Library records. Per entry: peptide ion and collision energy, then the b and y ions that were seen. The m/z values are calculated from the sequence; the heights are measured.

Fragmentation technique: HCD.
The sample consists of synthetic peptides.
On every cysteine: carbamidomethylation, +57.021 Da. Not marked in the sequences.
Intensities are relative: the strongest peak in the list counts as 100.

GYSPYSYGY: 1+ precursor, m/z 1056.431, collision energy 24
221.092	1	b2
239.103	1	y2
308.124	3	b3
402.166	1	y3
405.177	3	b4
489.198	5	y4
568.240	13	b5
652.261	1	y5
655.272	23	b6
749.314	100	y6
818.336	49	b7
836.346	30	y7
875.357	16	b8

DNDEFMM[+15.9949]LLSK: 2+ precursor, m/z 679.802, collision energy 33
147.113	30	y1
230.077	83	b2
234.145	100	y2
345.104	64	b3
347.229	44	y3
369.698	1	y6 2+
443.232	5	y7 2+
460.313	40	y4
474.147	19	b4
607.348	49	y5
621.215	3	b5
738.389	84	y6
752.256	2	b6
885.457	79	y7
899.291	2	b7
1014.500	23	y8
1129.527	30	y9

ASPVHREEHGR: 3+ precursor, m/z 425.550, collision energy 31
159.076	13	b2
175.119	10	y1
369.199	8	y3
392.196	8	y6 2+
460.726	64	y7 2+
492.257	4	b5
510.260	43	y8 2+
558.786	100	y9 2+
602.302	12	y10 2+